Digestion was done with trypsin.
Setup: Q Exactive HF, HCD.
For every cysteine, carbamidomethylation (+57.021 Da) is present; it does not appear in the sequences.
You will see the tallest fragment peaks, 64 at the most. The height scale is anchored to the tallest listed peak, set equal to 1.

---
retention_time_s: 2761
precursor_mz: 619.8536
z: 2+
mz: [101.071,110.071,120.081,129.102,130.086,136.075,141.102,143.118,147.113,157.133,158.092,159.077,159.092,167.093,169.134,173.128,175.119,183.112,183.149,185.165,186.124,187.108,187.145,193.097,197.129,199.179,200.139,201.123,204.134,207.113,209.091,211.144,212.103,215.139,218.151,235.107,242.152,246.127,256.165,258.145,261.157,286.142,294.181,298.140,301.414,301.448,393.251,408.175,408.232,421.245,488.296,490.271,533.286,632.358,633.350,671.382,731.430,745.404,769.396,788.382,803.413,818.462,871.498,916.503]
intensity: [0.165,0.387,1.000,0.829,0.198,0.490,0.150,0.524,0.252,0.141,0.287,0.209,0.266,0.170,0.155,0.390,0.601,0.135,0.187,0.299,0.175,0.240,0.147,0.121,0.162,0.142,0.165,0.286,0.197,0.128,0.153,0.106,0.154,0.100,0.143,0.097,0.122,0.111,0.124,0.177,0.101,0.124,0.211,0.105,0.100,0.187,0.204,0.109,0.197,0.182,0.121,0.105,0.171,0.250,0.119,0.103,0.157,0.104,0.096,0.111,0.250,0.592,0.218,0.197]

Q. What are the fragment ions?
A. y1 +K (147.113), y2 +A (218.151), y5 +DTV (533.286), y6 +V (632.358), y7 +V (731.430), y8 +S (818.462), b2 +[Gln->pyro-Glu]-QP (209.091), b4 +LV (421.245), y1-H2O (129.102), y1-NH3 (130.086), y2-H2O (200.139), y2-NH3 (201.123), b5-H2O (490.271), a3 (294.181), a4 (393.251), immonium Q (101.071)

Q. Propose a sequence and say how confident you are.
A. [Gln->pyro-Glu]-QPLVSVVDTVAK (0.99)

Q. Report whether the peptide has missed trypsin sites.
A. No missed sites.

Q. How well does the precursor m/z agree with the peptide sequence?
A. The m/z should be 619.8532 in theory, so the error is +0.7 ppm.

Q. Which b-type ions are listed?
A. b2 and b4.

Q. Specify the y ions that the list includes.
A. y1, y2, y5, y6, y7 and y8.